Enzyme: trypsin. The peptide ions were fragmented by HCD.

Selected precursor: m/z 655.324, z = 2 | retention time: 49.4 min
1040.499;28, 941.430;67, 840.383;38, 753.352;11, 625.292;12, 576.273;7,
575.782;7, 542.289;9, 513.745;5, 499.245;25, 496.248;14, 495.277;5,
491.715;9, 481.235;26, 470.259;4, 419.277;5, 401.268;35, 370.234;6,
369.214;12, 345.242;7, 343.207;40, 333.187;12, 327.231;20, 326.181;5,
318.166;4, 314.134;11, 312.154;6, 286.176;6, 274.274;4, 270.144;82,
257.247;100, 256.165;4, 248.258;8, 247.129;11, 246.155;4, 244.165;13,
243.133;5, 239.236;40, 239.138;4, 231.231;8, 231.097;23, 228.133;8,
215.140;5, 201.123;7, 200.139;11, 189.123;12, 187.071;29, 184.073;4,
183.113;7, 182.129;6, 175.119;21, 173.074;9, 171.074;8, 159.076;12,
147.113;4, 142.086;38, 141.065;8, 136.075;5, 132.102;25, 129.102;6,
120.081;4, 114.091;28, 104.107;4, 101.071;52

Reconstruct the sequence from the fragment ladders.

The 2+ precursor at m/z 655.324 corresponds to a neutral mass of 1308.633 Da.

y series, reading in from the C-terminus, initial value water plus a proton (19.018):
y1 175.119: +156.101 = R
y2 246.155: +71.036 = A
y3 333.187: +87.032 = S
y4 496.248: +163.061 = Y
y5 625.292: +129.044 = E
y6 753.352: +128.060 = Q
y7 840.383: +87.031 = S
y8 941.430: +101.047 = T
y9 1040.499: +99.069 = V
From the last y ion to the whole peptide (MH+): 269.14 = residues left unassigned

Take a proton (1.007) as the start and read the b series from the N-terminus:
b1 142.086: +141.079 = V with the terminal +42.01
b2 270.144: +128.058 = Q
b3 369.214: +99.070 = V
b4 470.259: +101.045 = T

The spectrum matches (ac)-VQVTSQEYSAR, whose calculated mass is 1308.631 Da.

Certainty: 99%
Matched peaks:
| m/z | ion |
|---|---|
| 175.119 | y1 |
| 246.155 | y2 |
| 333.187 | y3 |
| 496.248 | y4 |
| 625.292 | y5 |
| 753.352 | y6 |
| 840.383 | y7 |
| 941.430 | y8 |
| 1040.499 | y9 |
| 142.086 | b1 |
| 270.144 | b2 |
| 369.214 | b3 |
| 470.259 | b4 |
| 575.782 | y10-H2O^2 |
| 576.273 | y10-NH3^2 |
| 114.091 | a1 |
| 101.071 | Q immonium |
| 136.075 | Y immonium |